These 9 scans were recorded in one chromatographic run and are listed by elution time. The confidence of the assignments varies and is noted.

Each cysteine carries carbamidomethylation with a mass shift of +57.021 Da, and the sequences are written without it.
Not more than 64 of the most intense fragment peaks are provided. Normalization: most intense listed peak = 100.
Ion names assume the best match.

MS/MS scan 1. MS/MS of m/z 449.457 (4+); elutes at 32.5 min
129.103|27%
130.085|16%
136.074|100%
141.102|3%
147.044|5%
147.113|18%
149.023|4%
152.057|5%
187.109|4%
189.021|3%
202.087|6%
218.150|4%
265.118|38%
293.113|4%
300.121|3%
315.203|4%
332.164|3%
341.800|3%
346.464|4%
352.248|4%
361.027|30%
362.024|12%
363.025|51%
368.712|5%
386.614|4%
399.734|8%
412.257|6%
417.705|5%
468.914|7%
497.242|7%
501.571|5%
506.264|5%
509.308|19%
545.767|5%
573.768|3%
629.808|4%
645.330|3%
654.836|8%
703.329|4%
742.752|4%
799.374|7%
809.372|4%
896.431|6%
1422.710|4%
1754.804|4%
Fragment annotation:
y1-H2O: 129.103
y1-NH3: 130.085
immonium Y: 136.074
y1: 147.113
y2: 218.150
a2: 265.118
b2: 293.113
int(PSD): 300.121
y3: 315.203
y4: 412.257
y13+++: 501.571
y5: 509.308
y12++: 703.329
Top candidate: YEPSDKDRQS[+79.9663]PPPAK
Probability: 85%
Alternatives: YEPS[+79.9663]DKDRQSPPPAK (prob. 10%)
The fragments leave the site open.
Molecular formula: C74H116N21O29P
Theoretical neutral mass: 1793.7985 Da

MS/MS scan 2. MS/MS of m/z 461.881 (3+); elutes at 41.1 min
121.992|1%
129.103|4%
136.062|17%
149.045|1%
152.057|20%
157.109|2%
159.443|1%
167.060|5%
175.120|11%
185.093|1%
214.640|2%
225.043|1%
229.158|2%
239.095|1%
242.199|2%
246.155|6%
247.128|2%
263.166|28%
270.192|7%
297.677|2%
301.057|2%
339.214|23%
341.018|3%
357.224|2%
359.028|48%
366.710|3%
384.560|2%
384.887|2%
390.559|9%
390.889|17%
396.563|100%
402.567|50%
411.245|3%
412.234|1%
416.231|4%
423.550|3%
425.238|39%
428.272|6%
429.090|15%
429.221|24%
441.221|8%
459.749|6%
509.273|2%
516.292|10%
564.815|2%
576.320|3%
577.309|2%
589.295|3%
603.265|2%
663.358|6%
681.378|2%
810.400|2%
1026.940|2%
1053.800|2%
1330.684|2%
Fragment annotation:
y1-H2O: 157.109
y1: 175.120
y3++: 214.640
a2: 242.199
y4++: 263.166
b2: 270.192
b3-H3PO4: 339.214
y3-NH3: 411.245
y8-H3PO4++: 425.238
y3: 428.272
precursor-H3PO4+++: 429.221
b5-H2O: 603.265
Top candidate: RLS[+79.9663]PSAS[+79.9663]PPRR
Probability: 85%
Alternatives: RLS[+79.9663]PS[+79.9663]ASPPRR (prob. 10%)
The fragments leave the site open.
Molecular formula: C51H92N20O21P2
Theoretical neutral mass: 1382.6221 Da

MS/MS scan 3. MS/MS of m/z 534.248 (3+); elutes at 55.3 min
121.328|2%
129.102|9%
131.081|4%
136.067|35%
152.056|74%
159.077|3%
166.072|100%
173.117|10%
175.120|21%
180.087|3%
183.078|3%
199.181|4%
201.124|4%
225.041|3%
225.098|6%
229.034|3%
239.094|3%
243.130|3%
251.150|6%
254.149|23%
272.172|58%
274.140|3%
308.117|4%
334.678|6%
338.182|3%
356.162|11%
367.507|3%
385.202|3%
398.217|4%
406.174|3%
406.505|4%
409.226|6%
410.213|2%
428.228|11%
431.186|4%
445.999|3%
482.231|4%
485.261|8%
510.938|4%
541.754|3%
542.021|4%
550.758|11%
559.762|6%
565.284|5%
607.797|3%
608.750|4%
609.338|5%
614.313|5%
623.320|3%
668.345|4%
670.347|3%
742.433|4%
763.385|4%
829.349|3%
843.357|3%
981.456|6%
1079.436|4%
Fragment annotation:
a2: 131.081
b2: 159.077
y1: 175.120
b3-H2O: 254.149
y2: 272.172
int(LHS): 338.182
b8-H2O++: 410.213
y4-H3PO4: 428.228
y7++: 431.186
y10-H3PO4++: 559.762
y5-H3PO4: 565.284
y10++: 608.750
b6: 609.338
y7-H3PO4: 763.385
y7-H2O: 843.357
y9-H3PO4: 981.456
y9: 1079.436
Top candidate: ASLLHSMPTHSS[+79.9663]PR
Probability: 90%
Alternatives: ASLLHSMPTHS[+79.9663]SPR (prob. 10%)
The fragments leave the site open.
Molecular formula: C64H106N21O23PS
Theoretical neutral mass: 1599.7229 Da

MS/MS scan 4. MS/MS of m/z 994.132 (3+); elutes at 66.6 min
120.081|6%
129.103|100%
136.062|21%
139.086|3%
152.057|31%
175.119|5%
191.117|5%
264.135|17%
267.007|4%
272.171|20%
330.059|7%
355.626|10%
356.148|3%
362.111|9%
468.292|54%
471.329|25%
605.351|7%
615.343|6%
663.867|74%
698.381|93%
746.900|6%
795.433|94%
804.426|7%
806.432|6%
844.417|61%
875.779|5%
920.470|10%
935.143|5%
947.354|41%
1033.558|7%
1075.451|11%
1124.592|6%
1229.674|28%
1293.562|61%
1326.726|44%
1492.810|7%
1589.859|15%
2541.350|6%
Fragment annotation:
immonium F: 120.081
y1: 175.119
a2: 191.117
y2: 272.171
int(PPS[+79.9663]): 362.111
y4: 468.292
y5: 605.351
y11++: 615.343
y12++: 663.867
y13-H3PO4++: 698.381
y14-H3PO4++: 746.900
y15-H3PO4++: 795.433
y7: 806.432
y15++: 844.417
y8: 920.470
y9: 1033.558
y11: 1229.674
b12: 1293.562
y12: 1326.726
y14-H3PO4: 1492.810
y15-H3PO4: 1589.859
Top candidate: AFKPEETSSNSDPPS[+79.9663]PPVLNNSHPVPR
Probability: 90%
Molecular formula: C126H195N36O46P
Theoretical neutral mass: 2979.3764 Da

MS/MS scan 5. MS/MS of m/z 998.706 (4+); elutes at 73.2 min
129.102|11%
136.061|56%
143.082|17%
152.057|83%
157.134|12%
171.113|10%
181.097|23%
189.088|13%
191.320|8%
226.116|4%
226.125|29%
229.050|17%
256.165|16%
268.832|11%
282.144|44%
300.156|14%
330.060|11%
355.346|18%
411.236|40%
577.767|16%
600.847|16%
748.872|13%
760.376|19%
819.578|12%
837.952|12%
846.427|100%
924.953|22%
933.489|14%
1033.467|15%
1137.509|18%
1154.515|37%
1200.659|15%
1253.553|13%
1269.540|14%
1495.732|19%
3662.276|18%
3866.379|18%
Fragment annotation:
y1-H2O: 129.102
b2: 189.088
int(TPT-H2O): 282.144
int(TPT): 300.156
int(PQGK): 411.236
y9++: 577.767
y6: 760.376
y14++: 846.427
y16-NH3++: 924.953
y18-NH3++: 1033.467
y9-NH3: 1137.509
y9: 1154.515
y10: 1269.540
y12: 1495.732
Top candidate: STPTT[+79.9663]PQGKPETTFLDQGCSSPVLIDCPHPNCNKK
Probability: 20%
Alternatives: STPTTPQGKPETTFLDQGCSS[+79.9663]PVLIDCPHPNCNKK (prob. 20%)
The fragments leave the site open.

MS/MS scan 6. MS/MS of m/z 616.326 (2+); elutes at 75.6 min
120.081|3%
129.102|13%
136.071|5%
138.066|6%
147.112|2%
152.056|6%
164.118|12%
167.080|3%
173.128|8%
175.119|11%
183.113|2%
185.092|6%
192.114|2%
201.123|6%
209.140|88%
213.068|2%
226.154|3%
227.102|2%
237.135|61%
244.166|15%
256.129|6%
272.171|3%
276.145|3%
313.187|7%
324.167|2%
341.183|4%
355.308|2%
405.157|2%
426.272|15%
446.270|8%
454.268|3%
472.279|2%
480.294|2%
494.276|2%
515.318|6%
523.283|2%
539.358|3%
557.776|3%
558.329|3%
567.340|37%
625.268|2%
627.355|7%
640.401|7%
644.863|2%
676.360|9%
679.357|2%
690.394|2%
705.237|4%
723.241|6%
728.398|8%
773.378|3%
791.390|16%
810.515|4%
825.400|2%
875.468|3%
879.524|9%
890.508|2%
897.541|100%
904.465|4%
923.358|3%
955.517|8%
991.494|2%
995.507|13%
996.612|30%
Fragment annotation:
y1-H2O: 129.102
y1: 147.112
a2: 209.140
y2-H2O: 226.154
b2: 237.135
y2: 244.166
y3-H3PO4: 313.187
b3: 324.167
y4-H3PO4: 426.272
b5: 494.276
y5-H3PO4: 539.358
precursor-H3PO4++: 567.340
y6-H3PO4: 640.401
b7-H2O: 690.394
y8-H3PO4: 810.515
b9-H3PO4: 890.508
y9-H3PO4: 897.541
y9: 995.507
y10-H3PO4: 996.612
Top candidate: HVSGITLLS[+79.9663]PK
Probability: 99%
Molecular formula: C52H91N14O18P
Theoretical neutral mass: 1230.6373 Da

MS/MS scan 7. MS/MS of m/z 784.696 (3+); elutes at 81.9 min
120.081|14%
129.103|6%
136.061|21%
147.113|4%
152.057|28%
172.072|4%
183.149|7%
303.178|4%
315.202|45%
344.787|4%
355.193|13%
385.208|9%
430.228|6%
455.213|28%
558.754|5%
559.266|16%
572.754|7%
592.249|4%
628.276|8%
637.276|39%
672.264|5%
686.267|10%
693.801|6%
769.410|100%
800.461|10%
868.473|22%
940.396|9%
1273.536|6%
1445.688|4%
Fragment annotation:
immonium F: 120.081
y1-H2O: 129.103
y1: 147.113
y3: 315.202
y7++: 385.208
y4: 430.228
int(PIED): 455.213
y5: 559.266
b11-H3PO4++: 572.754
b12-H3PO4++: 637.276
b12++: 686.267
y7: 769.410
y8: 868.473
b9-H3PO4: 940.396
b12-H3PO4: 1273.536
Top candidate: S[+79.9663]RGPKSDDDGFEIVPIEDPAK
Probability: 45%
Alternatives: SRGPKS[+79.9663]DDDGFEIVPIEDPAK (prob. 40%)
The fragments leave the site open.

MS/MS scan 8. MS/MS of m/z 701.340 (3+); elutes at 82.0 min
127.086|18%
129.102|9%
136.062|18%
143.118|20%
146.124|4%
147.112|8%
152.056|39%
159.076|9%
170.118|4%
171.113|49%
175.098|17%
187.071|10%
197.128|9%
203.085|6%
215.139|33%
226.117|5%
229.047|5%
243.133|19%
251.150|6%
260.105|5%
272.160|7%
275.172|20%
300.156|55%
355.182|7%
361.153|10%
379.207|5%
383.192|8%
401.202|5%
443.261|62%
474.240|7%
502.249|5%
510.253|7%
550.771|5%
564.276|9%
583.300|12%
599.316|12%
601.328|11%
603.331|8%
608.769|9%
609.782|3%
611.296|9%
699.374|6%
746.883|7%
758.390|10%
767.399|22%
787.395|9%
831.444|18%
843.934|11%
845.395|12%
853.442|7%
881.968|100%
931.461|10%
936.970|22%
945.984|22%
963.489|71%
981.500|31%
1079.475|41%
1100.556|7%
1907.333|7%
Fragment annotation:
y1-H2O: 129.102
a2: 143.118
y1: 147.112
b2: 171.113
int(PAG): 226.117
a3: 272.160
y3: 275.172
b3: 300.156
int(TMQ): 361.153
int(QLH): 379.207
int(PVAD): 383.192
int(GELT): 401.202
y5: 443.261
int(LTMQ): 474.240
int(MQLH): 510.253
y7-H3PO4: 599.316
b11-H2O++: 601.328
y12++: 608.769
b14++: 746.883
y16++: 845.395
y11-H3PO4: 981.500
y11: 1079.475
Top candidate: LGELTMQLHPVADSS[+79.9663]PAGAK
Probability: 70%
Alternatives: LGELTMQLHPVADS[+79.9663]SPAGAK (prob. 25%)
The fragments leave the site open.

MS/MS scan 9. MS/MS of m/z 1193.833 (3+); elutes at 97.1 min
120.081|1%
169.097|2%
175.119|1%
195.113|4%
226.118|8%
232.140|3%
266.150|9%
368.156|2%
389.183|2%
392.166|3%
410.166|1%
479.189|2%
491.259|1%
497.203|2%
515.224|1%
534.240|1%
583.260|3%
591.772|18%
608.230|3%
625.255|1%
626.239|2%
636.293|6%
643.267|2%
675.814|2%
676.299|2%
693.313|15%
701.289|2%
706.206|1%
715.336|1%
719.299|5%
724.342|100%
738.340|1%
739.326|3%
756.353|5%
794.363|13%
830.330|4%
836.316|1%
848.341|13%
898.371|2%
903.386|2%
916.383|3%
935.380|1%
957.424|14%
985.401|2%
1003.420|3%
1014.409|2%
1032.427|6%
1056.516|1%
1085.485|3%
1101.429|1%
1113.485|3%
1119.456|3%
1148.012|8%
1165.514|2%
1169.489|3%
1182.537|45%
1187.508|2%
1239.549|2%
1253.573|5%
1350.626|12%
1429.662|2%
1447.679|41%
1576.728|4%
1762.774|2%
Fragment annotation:
immonium F: 120.081
int(PA): 169.097
y1: 175.119
int(PP): 195.113
int(PQ): 226.118
y2: 232.140
int(PPA): 266.150
int(PQY): 389.183
int(PPAPQ): 491.259
y9-H2O++: 534.240
y10-NH3++: 583.260
y10++: 591.772
y5: 636.293
b7-H3PO4: 643.267
y12++: 675.814
y6: 693.313
y13-H2O++: 715.336
y13++: 724.342
b8-H3PO4: 756.353
y7: 794.363
b8-H2O: 836.316
b9-H3PO4: 916.383
y8: 957.424
b10-H3PO4: 1003.420
y9: 1085.485
y22++: 1148.012
y10-NH3: 1165.514
y10: 1182.537
b12-H3PO4: 1187.508
y11: 1253.573
y12: 1350.626
y13-H2O: 1429.662
y13: 1447.679
y14: 1576.728
y16: 1762.774
Top candidate: QAS[+79.9663]TGSELCSPSPGSGSFGEEPPAPQYTGPFCGR
Probability: 35%
Alternatives: QASTGS[+79.9663]ELCSPSPGSGSFGEEPPAPQYTGPFCGR (prob. 30%); QAST[+79.9663]GSELCSPSPGSGSFGEEPPAPQYTGPFCGR (prob. 20%); QASTGSELCS[+79.9663]PSPGSGSFGEEPPAPQYTGPFCGR (prob. 5%)
The fragments leave the site open.

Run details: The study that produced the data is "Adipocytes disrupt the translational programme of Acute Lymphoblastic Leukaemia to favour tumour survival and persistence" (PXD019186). Species: Homo sapiens. Digestion of the proteins employed trypsin. Mass spectrometer: Q Exactive.